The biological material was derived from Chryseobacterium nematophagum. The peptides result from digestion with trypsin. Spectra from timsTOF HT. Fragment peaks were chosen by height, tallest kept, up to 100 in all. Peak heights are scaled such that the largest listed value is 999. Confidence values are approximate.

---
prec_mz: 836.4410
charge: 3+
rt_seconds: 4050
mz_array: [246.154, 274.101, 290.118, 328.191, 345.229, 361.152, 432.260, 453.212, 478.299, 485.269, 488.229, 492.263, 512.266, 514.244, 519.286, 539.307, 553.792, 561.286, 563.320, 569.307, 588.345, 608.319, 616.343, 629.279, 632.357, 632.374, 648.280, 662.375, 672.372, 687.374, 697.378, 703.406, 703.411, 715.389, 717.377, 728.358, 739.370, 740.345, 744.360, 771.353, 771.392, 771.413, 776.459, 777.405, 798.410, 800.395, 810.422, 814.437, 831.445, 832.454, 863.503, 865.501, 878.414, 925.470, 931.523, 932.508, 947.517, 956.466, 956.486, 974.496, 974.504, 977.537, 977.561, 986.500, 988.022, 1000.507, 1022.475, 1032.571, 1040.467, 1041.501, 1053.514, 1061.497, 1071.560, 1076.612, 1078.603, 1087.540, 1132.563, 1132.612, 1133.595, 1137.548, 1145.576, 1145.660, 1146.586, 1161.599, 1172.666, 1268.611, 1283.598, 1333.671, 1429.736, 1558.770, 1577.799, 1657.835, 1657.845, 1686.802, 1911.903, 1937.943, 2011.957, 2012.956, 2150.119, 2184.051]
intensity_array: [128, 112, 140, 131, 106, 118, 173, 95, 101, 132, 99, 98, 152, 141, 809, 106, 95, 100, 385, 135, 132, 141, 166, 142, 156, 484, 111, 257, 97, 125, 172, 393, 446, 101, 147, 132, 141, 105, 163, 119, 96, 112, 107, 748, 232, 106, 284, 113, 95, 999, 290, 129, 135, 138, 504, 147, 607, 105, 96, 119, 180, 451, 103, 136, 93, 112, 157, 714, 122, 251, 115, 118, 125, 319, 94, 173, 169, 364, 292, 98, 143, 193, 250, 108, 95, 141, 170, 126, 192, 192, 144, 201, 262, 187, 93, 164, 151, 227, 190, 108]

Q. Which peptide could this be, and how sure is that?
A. MASILAGATTTAGSEITVEALSSVAR (high, 99%)

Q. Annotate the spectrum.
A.
246.154: y2
290.118: b3
345.229: y3
432.260: y4
519.286: y5
569.307: b6-H2O
632.374: y6
697.378: b8-H2O
703.411: y7
715.389: b8
814.437: y8-H2O
832.454: y8
931.523: y9
1000.507: b11-H2O
1032.571: y10
1071.560: b12-H2O
1145.660: y11
1146.586: b13
1558.770: b17-H2O
1657.845: b18-H2O

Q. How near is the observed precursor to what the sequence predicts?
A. m/z calculated: 836.4389. Resulting error: +2.5 ppm.

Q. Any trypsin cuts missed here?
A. It has none.

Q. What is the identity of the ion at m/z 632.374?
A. Peak at m/z 632.374, assigned y6: the last 6 residues (LSSVAR), charge 1+.